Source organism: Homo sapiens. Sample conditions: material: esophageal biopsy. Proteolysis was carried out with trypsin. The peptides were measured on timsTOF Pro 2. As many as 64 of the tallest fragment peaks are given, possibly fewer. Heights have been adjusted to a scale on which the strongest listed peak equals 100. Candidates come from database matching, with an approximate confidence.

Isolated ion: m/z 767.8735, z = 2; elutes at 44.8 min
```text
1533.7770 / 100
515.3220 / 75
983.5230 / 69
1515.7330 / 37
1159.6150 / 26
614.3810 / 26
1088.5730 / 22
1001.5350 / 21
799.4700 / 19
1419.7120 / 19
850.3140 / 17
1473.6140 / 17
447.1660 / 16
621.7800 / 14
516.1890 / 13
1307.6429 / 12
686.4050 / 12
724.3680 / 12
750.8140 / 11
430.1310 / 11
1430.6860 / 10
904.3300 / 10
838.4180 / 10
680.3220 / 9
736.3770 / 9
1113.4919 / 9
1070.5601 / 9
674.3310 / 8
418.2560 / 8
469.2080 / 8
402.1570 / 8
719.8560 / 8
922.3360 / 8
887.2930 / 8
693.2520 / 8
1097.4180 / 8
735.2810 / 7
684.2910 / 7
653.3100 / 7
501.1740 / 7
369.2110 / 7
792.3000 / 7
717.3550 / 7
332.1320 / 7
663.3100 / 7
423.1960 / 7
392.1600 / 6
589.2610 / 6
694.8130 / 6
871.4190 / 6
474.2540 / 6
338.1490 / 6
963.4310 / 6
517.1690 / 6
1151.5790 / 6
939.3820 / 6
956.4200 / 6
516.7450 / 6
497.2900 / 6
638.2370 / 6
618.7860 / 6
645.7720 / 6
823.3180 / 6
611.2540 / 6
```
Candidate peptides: {"NNM(+15.99)ASW(+15.99)NAVPASIK": "90%"}
Molecular formula: C65H103N19O22S
Precursor mass error: +5.1 ppm
Explained intensity: 41%
From protein: Transmembrane protease serine 11B (TMPRSS11B, Q86T26)
Organism: Homo sapiens
Precursor neutral mass: 1533.732 Da
Residues the ladder does not order: N1-M3, P10-K14
Interpreted peaks:
```text
1533.7770 / 100 (n/a)
515.3220 / 75 (y5)
983.5230 / 69 (y9-H2O)
1515.7330 / 37 (n/a)
1159.6150 / 26 (y11)
614.3810 / 26 (y6)
1088.5730 / 22 (y10)
1001.5350 / 21 (y9)
799.4700 / 19 (y8)
1419.7120 / 19 (n/a)
850.3140 / 17 (b7)
1473.6140 / 17 (n/a)
447.1660 / 16 (b4)
621.7800 / 14 (n/a)
516.1890 / 13 (b5-H2O)
1307.6429 / 12 (n/a)
686.4050 / 12 (n/a)
724.3680 / 12 (n/a)
750.8140 / 11 (n/a)
430.1310 / 11 (b4-NH3)
1430.6860 / 10 (n/a)
904.3300 / 10 (b8-NH3)
838.4180 / 10 (n/a)
680.3220 / 9 (n/a)
736.3770 / 9 (n/a)
1113.4919 / 9 (n/a)
1070.5601 / 9 (y10-H2O)
674.3310 / 8 (n/a)
418.2560 / 8 (n/a)
469.2080 / 8 (n/a)
402.1570 / 8 (n/a)
719.8560 / 8 (n/a)
922.3360 / 8 (n/a)
887.2930 / 8 (n/a)
693.2520 / 8 (n/a)
1097.4180 / 8 (n/a)
735.2810 / 7 (n/a)
684.2910 / 7 (n/a)
653.3100 / 7 (n/a)
501.1740 / 7 (n/a)
369.2110 / 7 (PASI internal)
792.3000 / 7 (n/a)
717.3550 / 7 (n/a)
332.1320 / 7 (n/a)
663.3100 / 7 (n/a)
423.1960 / 7 (n/a)
392.1600 / 6 (n/a)
589.2610 / 6 (n/a)
694.8130 / 6 (n/a)
871.4190 / 6 (n/a)
474.2540 / 6 (n/a)
338.1490 / 6 (n/a)
963.4310 / 6 (n/a)
517.1690 / 6 (b5-NH3)
1151.5790 / 6 (n/a)
939.3820 / 6 (n/a)
956.4200 / 6 (b9-CH4SO)
516.7450 / 6 (n/a)
497.2900 / 6 (n/a)
638.2370 / 6 (n/a)
618.7860 / 6 (n/a)
645.7720 / 6 (n/a)
823.3180 / 6 (n/a)
611.2540 / 6 (n/a)
```